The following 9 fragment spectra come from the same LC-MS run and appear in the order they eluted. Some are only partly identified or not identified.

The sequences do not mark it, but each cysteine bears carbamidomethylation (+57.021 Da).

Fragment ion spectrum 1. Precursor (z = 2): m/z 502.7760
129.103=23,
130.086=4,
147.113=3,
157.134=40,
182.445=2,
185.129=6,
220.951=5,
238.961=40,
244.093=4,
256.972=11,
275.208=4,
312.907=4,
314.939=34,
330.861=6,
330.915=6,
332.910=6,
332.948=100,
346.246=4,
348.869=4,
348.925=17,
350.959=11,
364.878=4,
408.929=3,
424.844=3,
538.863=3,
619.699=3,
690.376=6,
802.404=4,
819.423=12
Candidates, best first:
  ALETNEAKK as its M+1 isotope, 0.90
Modifications: none
Formula: C42H74N12O16
Calculated monoisotopic mass: 1002.5346 Da
Observed mass: 1003.537 Da (M+1 peak)
Order not fixed by the main ion series: A1-L2, T4-E6
Fragment assignments: {"y1-18": 129.103, "y1-17": 130.086, "y1": 147.113, "a2": 157.134, "b2": 185.129, "y2": 275.208, "y3": 346.246, "y6": 690.376, "y7": 819.423}

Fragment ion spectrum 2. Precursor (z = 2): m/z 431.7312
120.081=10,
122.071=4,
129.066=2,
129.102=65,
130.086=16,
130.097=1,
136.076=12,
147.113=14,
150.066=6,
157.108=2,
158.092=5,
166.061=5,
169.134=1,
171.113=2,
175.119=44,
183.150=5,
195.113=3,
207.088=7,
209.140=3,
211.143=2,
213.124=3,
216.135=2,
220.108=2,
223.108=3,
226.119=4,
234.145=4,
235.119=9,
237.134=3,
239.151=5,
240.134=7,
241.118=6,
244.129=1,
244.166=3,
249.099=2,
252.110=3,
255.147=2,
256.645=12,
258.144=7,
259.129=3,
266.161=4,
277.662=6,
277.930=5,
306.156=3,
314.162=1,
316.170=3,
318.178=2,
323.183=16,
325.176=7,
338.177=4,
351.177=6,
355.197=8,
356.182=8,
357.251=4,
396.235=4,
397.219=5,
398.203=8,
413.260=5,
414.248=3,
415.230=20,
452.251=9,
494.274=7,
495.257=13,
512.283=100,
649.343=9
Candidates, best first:
  GGVHPPE(+14.02)R, 0.90
Modifications: methylation on E7
Formula: C37H59N13O11
Calculated monoisotopic mass: 861.4457 Da
Observed mass: 861.448 Da
Order not fixed by the main ion series: G1-V3
Fragment assignments: {"y1-18": 157.108, "y1-17": 158.092, "y1": 175.119, "int PP": 195.113, "int VH-28": 209.140, "int PE(+14.02)-28": 213.124, "int PE(+14.02)-18": 223.108, "int HP": 235.119, "int VH": 237.134, "int PE(+14.02)": 241.118, "y4^2": 256.645, "y5-18^2": 316.170, "y2": 318.178, "a4": 323.183, "y5^2": 325.176, "b4": 351.177, "y3-18": 397.219, "y3-17": 398.203, "y3": 415.230, "y4-18": 494.274, "y4-17": 495.257, "y4": 512.283, "y5": 649.343}

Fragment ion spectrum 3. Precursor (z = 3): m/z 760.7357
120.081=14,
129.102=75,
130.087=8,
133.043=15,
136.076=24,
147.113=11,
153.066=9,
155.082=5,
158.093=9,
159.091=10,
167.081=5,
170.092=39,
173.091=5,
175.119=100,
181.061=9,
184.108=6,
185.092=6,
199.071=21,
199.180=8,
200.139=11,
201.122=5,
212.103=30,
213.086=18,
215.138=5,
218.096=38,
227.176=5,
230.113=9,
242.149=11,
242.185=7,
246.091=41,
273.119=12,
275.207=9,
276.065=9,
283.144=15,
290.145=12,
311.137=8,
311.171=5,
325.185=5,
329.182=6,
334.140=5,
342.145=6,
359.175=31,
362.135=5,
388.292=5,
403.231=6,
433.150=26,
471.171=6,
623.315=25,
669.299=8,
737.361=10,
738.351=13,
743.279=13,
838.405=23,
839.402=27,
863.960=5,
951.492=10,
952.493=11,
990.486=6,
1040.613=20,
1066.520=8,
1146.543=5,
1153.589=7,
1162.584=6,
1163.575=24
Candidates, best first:
  NMIIQYGGSM(+15.99)KPENAAGLLKK as its M+1 isotope, 0.90
Modifications: oxidation on M10
Formula: C99H167N27O30S2
Calculated monoisotopic mass: 2278.1814 Da
Observed mass: 2279.185 Da (M+1 peak)
Order not fixed by the main ion series: N1-M2, I4-K11, P12-L18
Fragment assignments: {"y1-18": 129.102, "y1-17": 130.087, "immonium Y": 136.076, "y1": 147.113, "a2": 218.096, "int AGL": 242.149, "b2": 246.091, "y2": 275.207, "b3-17": 342.145, "b3": 359.175, "y3": 388.292, "y18-17^2": 952.493, "y10": 1040.613}

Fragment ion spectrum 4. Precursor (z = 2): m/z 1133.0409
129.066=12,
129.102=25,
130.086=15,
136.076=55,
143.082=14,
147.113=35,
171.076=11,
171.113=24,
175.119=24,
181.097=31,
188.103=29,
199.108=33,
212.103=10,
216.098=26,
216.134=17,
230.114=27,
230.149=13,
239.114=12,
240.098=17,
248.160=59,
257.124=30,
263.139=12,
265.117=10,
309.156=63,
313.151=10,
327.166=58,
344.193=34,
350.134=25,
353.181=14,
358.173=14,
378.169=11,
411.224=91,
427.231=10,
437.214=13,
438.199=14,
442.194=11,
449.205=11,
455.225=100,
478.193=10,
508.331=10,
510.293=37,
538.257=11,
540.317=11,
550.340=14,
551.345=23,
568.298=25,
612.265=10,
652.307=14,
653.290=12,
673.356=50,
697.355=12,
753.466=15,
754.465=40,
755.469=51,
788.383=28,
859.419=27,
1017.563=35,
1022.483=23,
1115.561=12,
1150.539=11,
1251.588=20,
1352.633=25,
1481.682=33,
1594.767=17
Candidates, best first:
  NTPTQQIETTQYADYVYTK as its M+1 isotope, 0.99
Modifications: none
Formula: C100H150N24O36
Calculated monoisotopic mass: 2263.0645 Da
Observed mass: 2264.067 Da (M+1 peak)
Order not fixed by the main ion series: N1-T2, T4-Q6
Fragment assignments: {"y1-18": 129.102, "y1-17": 130.086, "immonium Y": 136.076, "y1": 147.113, "a2": 188.103, "b2": 216.098, "y2-18": 230.149, "y2": 248.160, "int PTQ-18": 309.156, "b3": 313.151, "int PTQ": 327.166, "int YAD": 350.134, "int TQQ": 358.173, "int DYV": 378.169, "y3": 411.224, "int ADYV": 449.205, "int PTQQ": 455.225, "int QYAD": 478.193, "y4": 510.293, "b6-18": 652.307, "b6-17": 653.290, "y5": 673.356, "int PTQQIE": 697.355, "y6": 788.383, "y7": 859.419, "y8": 1022.483, "y9": 1150.539, "y10": 1251.588, "y11": 1352.633, "y12": 1481.682, "y13": 1594.767}

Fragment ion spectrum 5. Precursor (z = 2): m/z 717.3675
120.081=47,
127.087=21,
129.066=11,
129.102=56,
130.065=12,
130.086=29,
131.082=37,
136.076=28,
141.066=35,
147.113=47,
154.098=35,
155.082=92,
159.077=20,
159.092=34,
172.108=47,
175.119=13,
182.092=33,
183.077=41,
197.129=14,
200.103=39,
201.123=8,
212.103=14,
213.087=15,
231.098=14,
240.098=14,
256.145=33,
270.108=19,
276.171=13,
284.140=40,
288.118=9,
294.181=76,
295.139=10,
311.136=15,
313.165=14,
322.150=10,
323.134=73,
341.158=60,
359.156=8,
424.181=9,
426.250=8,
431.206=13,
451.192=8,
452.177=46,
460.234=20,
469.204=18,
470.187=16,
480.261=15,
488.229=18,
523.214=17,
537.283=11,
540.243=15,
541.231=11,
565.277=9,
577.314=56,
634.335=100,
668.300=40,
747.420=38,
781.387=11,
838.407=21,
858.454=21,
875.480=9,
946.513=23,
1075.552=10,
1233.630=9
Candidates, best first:
  QAGTEAQIGPWFK as its M+1 isotope, 0.99
Modifications: none
Formula: C66H97N17O19
Calculated monoisotopic mass: 1431.7147 Da
Observed mass: 1432.720 Da (M+1 peak)
Order not fixed by the main ion series: Q1-A2, G3-T4
Fragment assignments: {"immonium F": 120.081, "int GP-28": 127.087, "int AG": 129.066, "y1-18": 129.102, "y1-17": 130.086, "int GT-28": 131.082, "int GT-18": 141.066, "y1": 147.113, "int GP": 155.082, "int GT": 159.077, "immonium W": 159.092, "a2": 172.108, "b2-18": 182.092, "b2-17": 183.077, "b2": 200.103, "int TE-18": 213.087, "int TE": 231.098, "b3-17": 240.098, "int PW-28": 256.145, "int GTE-18": 270.108, "y2-18": 276.171, "int PW": 284.140, "int GTE": 288.118, "y2": 294.181, "int GPW": 341.158, "int AGTE": 359.156, "int PWF": 431.206, "b5-18": 469.204, "b5-17": 470.187, "y3": 480.261, "int GPWF": 488.229, "b6-18": 540.243, "b6-17": 541.231, "y4": 577.314, "y5": 634.335, "b7-18": 668.300, "y6": 747.420, "b8-18": 781.387, "b9-18": 838.407, "y7-17": 858.454, "y7": 875.480, "y8": 946.513, "y9": 1075.552, "y11": 1233.630}

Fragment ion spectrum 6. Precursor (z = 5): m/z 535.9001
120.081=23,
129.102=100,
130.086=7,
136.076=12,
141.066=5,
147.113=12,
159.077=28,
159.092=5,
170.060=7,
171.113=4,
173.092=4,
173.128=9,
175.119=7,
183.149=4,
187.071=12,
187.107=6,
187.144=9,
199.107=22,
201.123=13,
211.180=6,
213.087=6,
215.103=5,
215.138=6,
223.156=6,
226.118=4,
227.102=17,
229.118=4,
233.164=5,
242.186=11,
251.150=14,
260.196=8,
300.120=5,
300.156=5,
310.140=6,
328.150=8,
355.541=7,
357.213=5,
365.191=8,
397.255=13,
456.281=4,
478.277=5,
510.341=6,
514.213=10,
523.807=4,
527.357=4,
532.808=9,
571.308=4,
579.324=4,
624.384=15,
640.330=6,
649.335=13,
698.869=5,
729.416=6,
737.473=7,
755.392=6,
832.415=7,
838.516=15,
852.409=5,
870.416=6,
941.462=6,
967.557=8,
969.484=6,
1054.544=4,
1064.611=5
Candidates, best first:
  DALKPDSVDLKDVITPETINLHLK as its M+1 isotope, 0.99
Modifications: none
Formula: C119H200N30O39
Calculated monoisotopic mass: 2673.4589 Da
Observed mass: 2674.464 Da (M+1 peak)
Order not fixed by the main ion series: D1-A2, K4-D6, S7-D9, K11-D12, I14-T15
Fragment assignments: {"y1-18": 129.102, "y1-17": 130.086, "y1": 147.113, "a2": 159.077, "b2": 187.071, "y2-18": 242.186, "y2": 260.196, "int PDS": 300.120, "b3": 300.156, "int TPE-18": 310.140, "int TPE": 328.150, "y9^3": 355.541, "int DLK": 357.213, "int NLH": 365.191, "y3": 397.255, "int VDLK": 456.281, "int INLH": 478.277, "y4": 510.341, "int PDSVD": 514.213, "y9-18^2": 523.807, "y9^2": 532.808, "y5": 624.384, "b6": 640.330, "b12^2": 649.335, "b13^2": 698.869, "y6": 737.473, "y7": 838.516, "b9": 941.462, "y8": 967.557, "b10": 1054.544, "y9": 1064.611}

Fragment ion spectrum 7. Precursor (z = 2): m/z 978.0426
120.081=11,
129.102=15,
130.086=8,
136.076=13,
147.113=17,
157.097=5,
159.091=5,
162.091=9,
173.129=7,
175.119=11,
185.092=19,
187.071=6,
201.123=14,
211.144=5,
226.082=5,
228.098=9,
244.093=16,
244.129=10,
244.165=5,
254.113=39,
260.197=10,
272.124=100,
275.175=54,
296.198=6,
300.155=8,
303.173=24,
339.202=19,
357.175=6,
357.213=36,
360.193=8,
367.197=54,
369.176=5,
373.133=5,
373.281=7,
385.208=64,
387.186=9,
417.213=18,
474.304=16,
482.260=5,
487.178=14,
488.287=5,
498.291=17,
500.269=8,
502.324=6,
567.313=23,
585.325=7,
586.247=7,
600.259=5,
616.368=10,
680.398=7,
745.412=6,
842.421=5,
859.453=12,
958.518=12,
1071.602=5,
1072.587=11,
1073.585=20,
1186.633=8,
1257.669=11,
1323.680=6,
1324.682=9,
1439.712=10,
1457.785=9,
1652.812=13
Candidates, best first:
  (+26.02)-TGSIISLADIVNENEIIK, 0.90
Modifications: an acetaldehyde adduct on the N-terminus
Calculated monoisotopic mass: 1954.0623 Da
Observed mass: 1954.071 Da
Order not fixed by the main ion series: T1-G2
Fragment assignments: {"y1-18": 129.102, "y1-17": 130.086, "y1": 147.113, "a2": 157.097, "int SI-28": 173.129, "b2": 185.092, "int AD": 187.071, "int SI": 201.123, "int NE-18": 226.082, "int NE": 244.093, "a3": 244.129, "b3-18": 254.113, "y2": 260.197, "b3": 272.124, "int LAD": 300.155, "int NEI": 357.175, "a4": 357.213, "b4-18": 367.197, "int ENE": 373.133, "y3": 373.281, "b4": 385.208, "int SLAD": 387.186, "int NENE": 487.178, "b5": 498.291, "y4": 502.324, "b6-18": 567.313, "b6": 585.325, "y5": 616.368, "b7-18": 680.398, "y6": 745.412, "y7-17": 842.421, "y7": 859.453, "y8": 958.518, "y9": 1071.602, "y10": 1186.633, "y11": 1257.669, "y13": 1457.785}

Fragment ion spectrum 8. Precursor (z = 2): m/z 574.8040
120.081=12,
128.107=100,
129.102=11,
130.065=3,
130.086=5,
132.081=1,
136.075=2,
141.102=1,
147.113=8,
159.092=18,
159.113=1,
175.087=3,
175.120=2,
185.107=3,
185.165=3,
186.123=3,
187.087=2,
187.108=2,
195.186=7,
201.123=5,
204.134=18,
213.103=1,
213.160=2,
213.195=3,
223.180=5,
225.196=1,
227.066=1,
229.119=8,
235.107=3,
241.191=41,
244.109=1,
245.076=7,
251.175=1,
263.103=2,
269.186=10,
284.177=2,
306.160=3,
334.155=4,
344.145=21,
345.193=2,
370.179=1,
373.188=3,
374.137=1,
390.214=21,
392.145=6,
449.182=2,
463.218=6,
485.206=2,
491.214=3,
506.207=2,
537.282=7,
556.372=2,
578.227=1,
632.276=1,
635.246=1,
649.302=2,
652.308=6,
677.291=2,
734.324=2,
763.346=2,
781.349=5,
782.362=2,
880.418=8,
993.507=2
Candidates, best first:
  (+42.01)-LIVEDFWGK, 0.90
Modifications: acetylation on the N-terminus
Formula: C56H81N11O15
Calculated monoisotopic mass: 1147.5914 Da
Observed mass: 1147.593 Da
Order not fixed by the main ion series: none
Fragment assignments: {"immonium F": 120.081, "a1": 128.107, "y1-18": 129.102, "y1-17": 130.086, "y1": 147.113, "immonium W": 159.092, "int IV-28": 185.165, "y2-18": 186.123, "y2-17": 187.108, "int VE-28": 201.123, "y2": 204.134, "int IV": 213.160, "int ED-18": 227.066, "int VE": 229.119, "int DF-28": 235.107, "a2": 241.191, "int WG": 244.109, "int ED": 245.076, "b2-18": 251.175, "int DF": 263.103, "b2": 269.186, "int FW-28": 306.160, "int FW": 334.155, "int VED": 344.145, "y3-17": 373.188, "int EDF-18": 374.137, "y3": 390.214, "int EDF": 392.145, "int DFW": 449.182, "int VEDF": 491.214, "int DFWG": 506.207, "y4": 537.282, "int EDFW": 578.227, "y5": 652.308, "y6-18": 763.346, "y6": 781.349, "y7": 880.418, "y8": 993.507}

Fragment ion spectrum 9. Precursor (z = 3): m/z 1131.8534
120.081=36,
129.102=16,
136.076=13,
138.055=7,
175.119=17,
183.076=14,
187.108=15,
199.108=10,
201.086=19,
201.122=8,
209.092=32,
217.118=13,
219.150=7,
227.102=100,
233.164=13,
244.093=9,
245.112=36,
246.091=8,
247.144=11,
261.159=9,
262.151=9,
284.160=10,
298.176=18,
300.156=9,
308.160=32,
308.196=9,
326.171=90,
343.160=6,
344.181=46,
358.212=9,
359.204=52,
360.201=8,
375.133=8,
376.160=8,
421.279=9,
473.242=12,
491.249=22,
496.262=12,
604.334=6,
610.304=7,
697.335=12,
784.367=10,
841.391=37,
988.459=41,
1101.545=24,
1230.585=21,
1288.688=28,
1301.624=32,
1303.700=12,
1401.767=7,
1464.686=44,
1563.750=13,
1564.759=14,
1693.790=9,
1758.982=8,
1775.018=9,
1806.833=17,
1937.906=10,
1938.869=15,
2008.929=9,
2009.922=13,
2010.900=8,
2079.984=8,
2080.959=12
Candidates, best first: unknown
Observed mass: 3392.538 Da

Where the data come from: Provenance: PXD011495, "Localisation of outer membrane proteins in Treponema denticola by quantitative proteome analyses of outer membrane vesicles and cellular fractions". Sample organism: Treponema denticola ATCC 35405. Sample conditions: strain: ATCC 35405. The digesting enzyme was trypsin. Acquisition instrument: Q Exactive.